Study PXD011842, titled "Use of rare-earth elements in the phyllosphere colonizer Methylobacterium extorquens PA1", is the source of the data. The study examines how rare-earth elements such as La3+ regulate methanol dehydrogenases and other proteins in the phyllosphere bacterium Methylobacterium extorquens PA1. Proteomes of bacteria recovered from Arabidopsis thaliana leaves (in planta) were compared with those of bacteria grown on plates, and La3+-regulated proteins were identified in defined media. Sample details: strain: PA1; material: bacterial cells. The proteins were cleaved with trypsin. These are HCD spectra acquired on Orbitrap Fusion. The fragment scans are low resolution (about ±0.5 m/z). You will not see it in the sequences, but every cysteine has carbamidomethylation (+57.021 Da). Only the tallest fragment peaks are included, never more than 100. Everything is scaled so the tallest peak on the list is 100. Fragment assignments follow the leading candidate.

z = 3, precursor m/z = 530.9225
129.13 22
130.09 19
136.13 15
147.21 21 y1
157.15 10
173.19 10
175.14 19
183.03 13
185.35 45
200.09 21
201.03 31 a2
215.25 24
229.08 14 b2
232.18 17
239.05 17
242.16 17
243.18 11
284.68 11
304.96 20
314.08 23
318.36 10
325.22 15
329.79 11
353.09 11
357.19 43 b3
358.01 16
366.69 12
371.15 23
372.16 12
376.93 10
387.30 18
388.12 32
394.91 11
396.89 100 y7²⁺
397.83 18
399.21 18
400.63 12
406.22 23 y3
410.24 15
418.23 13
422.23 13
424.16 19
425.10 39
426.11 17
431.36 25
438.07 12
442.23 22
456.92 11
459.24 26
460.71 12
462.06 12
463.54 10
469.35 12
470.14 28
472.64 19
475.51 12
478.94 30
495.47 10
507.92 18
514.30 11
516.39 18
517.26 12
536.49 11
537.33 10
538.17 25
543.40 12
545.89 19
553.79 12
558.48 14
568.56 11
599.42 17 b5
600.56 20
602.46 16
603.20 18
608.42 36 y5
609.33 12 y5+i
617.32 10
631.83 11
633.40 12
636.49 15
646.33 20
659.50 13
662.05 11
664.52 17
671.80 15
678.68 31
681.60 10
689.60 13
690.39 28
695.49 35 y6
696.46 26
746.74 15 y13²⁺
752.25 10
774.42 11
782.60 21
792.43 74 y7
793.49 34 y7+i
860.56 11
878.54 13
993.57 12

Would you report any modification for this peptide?
Negative.

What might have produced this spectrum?
* VEQLEAEPSAMMQK: high

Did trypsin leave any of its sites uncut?
None present.